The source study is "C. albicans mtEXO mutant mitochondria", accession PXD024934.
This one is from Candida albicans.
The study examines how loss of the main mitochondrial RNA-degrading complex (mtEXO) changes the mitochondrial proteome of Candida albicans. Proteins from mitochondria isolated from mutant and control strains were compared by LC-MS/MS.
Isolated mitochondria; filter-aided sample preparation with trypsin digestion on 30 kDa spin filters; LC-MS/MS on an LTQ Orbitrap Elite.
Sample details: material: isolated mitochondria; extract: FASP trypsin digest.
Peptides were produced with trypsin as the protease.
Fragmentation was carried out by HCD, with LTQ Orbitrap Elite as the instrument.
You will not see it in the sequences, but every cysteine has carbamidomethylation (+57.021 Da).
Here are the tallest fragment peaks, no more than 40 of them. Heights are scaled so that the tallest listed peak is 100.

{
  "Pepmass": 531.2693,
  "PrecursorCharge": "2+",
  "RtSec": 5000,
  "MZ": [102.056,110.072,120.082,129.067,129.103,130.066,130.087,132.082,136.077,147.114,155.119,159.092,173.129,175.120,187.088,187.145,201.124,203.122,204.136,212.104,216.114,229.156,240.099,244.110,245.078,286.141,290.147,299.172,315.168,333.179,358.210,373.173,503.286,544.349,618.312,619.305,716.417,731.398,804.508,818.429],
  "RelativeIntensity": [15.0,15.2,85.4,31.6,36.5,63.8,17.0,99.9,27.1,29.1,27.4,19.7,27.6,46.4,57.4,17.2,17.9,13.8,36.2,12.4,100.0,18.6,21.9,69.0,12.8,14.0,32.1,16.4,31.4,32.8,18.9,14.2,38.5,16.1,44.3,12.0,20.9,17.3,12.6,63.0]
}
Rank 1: GWSIDGIEGK (confidence 99%)
Mods: none
Chemical formula: C47H72N12O16
Matched intensity: 44%
Bond coverage: 7 of 9
Order not shown by the fragments: G1-W2, G6-I7
Peak labels: immonium E (102.056) | y1-18 (129.103) | y1-17 (130.087) | y1 (147.114) | immonium W (159.092) | y2 (204.136) | a2 (216.114) | b2 (244.110) | IDG internal (286.141) | y3-18 (315.168) | y3 (333.179) | SIDG internal (373.173) | y5 (503.286) | y6 (618.312) | y7 (731.398) | y8 (818.429)